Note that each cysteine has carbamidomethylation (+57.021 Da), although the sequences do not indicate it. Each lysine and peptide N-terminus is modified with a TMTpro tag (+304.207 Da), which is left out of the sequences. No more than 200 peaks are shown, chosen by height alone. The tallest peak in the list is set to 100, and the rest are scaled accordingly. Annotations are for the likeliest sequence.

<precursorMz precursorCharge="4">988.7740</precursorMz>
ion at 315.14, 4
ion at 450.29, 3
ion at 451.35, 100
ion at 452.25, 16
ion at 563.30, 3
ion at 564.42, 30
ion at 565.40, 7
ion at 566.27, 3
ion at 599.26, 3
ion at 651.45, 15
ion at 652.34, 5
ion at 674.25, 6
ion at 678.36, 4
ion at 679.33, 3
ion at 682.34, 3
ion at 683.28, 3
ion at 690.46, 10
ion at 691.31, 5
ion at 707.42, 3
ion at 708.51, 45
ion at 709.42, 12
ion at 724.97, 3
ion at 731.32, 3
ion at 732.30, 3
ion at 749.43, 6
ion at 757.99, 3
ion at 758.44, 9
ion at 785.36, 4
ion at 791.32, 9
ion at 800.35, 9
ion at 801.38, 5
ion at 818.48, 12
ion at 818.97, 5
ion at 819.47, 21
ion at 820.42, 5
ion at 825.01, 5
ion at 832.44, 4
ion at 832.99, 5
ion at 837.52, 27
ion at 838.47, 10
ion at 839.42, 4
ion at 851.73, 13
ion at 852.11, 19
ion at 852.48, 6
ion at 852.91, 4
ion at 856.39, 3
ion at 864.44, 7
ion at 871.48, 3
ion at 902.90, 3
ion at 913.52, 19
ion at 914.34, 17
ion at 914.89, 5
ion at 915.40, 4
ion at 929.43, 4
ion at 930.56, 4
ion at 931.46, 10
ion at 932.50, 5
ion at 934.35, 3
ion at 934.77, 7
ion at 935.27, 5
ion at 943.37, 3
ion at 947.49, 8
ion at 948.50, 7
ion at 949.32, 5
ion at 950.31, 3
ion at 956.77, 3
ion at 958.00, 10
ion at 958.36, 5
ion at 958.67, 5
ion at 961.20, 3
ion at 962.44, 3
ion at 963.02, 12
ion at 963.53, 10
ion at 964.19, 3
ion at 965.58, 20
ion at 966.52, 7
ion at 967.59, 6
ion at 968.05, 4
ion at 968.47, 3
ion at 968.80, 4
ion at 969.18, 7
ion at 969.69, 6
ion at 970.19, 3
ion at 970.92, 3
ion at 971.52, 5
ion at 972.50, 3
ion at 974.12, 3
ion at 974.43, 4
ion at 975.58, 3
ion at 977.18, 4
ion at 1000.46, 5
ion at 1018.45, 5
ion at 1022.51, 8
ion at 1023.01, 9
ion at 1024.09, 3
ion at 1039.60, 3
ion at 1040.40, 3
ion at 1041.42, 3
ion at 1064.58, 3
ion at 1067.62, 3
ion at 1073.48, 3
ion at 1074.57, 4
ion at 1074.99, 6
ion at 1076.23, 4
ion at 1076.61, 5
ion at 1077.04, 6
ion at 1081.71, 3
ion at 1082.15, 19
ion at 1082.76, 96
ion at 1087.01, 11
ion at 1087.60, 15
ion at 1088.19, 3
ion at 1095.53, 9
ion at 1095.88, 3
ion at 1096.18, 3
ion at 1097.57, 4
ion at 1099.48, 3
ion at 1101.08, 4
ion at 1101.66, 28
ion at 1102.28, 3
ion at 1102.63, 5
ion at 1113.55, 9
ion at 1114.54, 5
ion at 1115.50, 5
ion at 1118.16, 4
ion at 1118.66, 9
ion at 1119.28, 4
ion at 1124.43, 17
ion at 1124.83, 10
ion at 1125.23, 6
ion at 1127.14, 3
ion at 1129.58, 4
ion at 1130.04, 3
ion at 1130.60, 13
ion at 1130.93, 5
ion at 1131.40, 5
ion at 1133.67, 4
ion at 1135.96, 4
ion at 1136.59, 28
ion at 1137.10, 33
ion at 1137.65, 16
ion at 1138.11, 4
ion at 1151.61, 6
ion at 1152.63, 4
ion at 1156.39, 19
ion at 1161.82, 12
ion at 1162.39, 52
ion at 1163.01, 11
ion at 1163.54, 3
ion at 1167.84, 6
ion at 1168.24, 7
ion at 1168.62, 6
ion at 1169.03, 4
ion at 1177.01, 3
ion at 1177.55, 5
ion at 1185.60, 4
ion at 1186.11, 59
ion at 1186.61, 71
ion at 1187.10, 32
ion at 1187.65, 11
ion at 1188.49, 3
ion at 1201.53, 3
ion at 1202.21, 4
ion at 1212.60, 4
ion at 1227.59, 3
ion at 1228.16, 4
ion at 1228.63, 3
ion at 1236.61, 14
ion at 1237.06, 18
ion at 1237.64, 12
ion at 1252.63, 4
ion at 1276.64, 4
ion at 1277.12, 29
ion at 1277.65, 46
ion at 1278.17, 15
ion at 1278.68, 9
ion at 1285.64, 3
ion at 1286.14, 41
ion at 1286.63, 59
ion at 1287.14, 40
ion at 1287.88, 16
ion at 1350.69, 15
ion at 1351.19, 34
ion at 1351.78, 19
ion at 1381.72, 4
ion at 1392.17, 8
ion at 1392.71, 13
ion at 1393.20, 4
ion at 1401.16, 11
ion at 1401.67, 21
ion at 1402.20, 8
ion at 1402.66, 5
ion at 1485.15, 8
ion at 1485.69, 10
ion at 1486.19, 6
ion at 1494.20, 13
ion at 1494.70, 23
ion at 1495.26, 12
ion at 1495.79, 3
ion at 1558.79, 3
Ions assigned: 451.35 = y1, 564.42 = y2, 651.45 = y3, 708.51 = y4, 837.52 = y5, 965.58 = y6, 1151.61 = y7, 1252.63 = y8, 1381.72 = y9, 678.36 = b3, 749.43 = b4, 864.44 = b5, 958.00 = b11^2, 1023.01 = b12^2, 1087.01 = b13^2, 1136.59 = b14^2, 1186.61 = b15^2, 1286.63 = b17^2, 1351.19 = b18^2, 1401.16 = b19^2, 1494.20 = b20^2, 690.46 = y4-18, 819.47 = y5-18, 1133.67 = y7-18, 1236.61 = b16^2 or a9, 652.34 = y3 iso1, 691.31 = y4-18 iso1, 709.42 = y4 iso1, 820.42 = y5-18 iso1, 838.47 = y5 iso1, 966.52 = y6 iso1, 1152.63 = y7 iso1
Candidate: M[+15.9949]LLADQGQSW[+31.9898]KEEVVTVETWQEGSLK (85%) or other (15%)
PTMs: oxidation on M1 and dioxidation on W10
Formula: C156[13C]21H282N36[15N]6O56S
Calculated monoisotopic mass: 3951.0757 Da
Matched intensity: 29%
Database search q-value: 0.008
From protein: Glutathione S-transferase P (GSTP1, P09211)
Location: 20-45
Protein's organism: Homo sapiens

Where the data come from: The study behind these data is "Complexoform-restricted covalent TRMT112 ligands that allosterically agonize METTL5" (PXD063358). Sample organism: Homo sapiens. Recorded for this sample: strain: Ramos; material: cells; extract: streptavidin enrichment of probe-labelled proteins (protein-directed ABPP); method: TMT multiplex, MS3, Orbitrap; multiplexed conditions: DMSO or competitors FWG-1A, FWG-1B, FWG-2A, FWG-2B (50 µM, 3 h) followed by alkyne probes FWG-3A, FWG-3B, FWG-4A, FWG-4B (10 µM, 1 h); fraction: 07. Peptides were generated by digestion with trypsin. The data were collected using CID fragmentation. The fragment scans are low resolution (about ±0.5 m/z).